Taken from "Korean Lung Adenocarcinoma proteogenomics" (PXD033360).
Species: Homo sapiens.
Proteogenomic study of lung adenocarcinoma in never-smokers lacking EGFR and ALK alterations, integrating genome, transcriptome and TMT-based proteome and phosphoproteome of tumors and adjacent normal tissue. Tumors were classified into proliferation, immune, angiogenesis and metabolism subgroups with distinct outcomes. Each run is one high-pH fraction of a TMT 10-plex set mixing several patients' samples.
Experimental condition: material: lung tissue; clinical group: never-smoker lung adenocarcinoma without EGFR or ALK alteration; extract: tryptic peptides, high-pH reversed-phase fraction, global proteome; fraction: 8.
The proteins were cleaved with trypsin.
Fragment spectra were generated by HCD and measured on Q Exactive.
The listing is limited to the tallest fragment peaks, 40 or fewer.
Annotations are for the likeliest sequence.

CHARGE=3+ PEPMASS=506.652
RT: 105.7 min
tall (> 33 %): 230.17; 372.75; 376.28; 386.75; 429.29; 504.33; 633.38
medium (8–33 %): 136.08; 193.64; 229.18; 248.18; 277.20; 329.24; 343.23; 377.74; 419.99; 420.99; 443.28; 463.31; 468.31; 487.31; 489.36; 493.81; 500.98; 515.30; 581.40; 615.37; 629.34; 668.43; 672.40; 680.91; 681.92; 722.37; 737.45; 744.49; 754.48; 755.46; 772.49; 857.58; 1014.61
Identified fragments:
mz,ion
193.64,b1^2
230.17,whole tag
343.23,b4^2
376.28,y1
377.74,b5-18^2
386.75,b5^2
468.31,b2-17
487.31,y2-17
500.98,prec-17^3
504.33,y2
581.40,b3-17
615.37,y3-18
633.38,y3
668.43,b4-17
744.49,a5
754.48,b5-18
755.46,b5-17
772.49,b5
1014.61,b7
Possible peptides: {"[TMT6plex]-RVLSSIEQK[TMT6plex]": "50%", "[TMT6plex]-RVISSIEQK[TMT6plex]": "50%"}